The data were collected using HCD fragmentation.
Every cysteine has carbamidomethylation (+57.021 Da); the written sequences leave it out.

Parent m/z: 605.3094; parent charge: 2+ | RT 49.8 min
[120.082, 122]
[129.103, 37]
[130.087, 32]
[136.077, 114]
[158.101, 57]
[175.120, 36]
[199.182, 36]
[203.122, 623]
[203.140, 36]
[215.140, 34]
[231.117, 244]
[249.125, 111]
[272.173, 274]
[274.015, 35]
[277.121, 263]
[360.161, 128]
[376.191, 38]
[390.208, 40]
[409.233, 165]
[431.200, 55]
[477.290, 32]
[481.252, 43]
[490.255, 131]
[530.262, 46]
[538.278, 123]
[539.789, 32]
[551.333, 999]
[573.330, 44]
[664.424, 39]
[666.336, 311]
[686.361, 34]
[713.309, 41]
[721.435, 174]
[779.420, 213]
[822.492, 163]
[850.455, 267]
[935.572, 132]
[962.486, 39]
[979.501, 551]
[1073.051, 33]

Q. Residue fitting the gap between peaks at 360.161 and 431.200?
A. Subtraction gives 71.039, which matches the residue mass of alanine (A) (71.037).

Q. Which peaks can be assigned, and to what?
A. y_1 175.120 | a_2 203.122 | b_2 231.117 | y_2 272.173 | b_3 360.161 | y_3 409.233 | b_4 431.200 | y_8-H2O²⁺ 481.252 | y_8²⁺ 490.255 | y_4 538.278 | y_9²⁺ 539.789 | y_5 666.336 | y_6 779.420 | y_7 850.455 | y_8 979.501

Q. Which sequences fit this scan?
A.
  MVEALQEHPR | 99%

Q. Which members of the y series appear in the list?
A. y1, y2, y3, y4, y5, y6, y7, y8 and y9.